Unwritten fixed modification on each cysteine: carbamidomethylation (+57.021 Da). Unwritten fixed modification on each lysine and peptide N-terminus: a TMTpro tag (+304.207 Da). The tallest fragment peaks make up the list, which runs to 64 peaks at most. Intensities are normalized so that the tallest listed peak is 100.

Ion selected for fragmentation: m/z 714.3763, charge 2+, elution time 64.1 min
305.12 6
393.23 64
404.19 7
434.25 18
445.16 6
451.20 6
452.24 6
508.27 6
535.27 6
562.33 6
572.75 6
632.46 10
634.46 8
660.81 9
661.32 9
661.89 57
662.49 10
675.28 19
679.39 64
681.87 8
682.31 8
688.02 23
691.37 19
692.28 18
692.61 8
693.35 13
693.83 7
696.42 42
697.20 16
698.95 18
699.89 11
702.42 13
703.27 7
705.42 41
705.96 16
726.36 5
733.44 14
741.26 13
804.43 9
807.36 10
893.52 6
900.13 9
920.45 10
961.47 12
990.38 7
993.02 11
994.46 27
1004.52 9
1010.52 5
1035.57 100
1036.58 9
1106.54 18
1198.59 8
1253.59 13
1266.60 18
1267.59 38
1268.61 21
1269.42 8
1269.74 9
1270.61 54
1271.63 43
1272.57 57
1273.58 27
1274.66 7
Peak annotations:
- 393.23: y3
- 508.27: y4
- 893.52: y8
- 994.46: y9
- 434.25: b1
- 535.27: b2
- 807.36: b5
- 920.45: b6
- 1035.57: b7
- 1106.54: b8
- 1253.59: b9
- 305.12: y2-NH3
- 705.42: precursor-H2O(2+)
- 1036.58: b7 iso1
ID: ETSNALDAFR
Posterior probability: 99%
Modified residues: only the fixed ones
Matched intensity: 29%
From protein: 1-acyl-sn-glycerol-3-phosphate acyltransferase (KY5_5736, A0A291QGZ5)
Protein positions: 96-105
Protein's organism: Streptomyces formicae
Observed mass: 1426.738 Da

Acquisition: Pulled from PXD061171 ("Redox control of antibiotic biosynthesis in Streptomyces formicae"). organism=Streptomyces formicae. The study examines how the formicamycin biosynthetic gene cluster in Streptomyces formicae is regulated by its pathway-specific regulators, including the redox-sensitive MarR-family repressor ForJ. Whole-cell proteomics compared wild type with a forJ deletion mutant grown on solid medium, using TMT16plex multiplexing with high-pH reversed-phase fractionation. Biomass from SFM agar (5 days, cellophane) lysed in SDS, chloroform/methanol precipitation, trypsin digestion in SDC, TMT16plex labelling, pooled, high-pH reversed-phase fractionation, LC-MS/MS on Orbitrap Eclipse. The digesting enzyme was trypsin. For these measurements the instrument was Orbitrap Eclipse and fragmentation was done by CID. Fragment masses are of low resolution, good to about 0.5 m/z.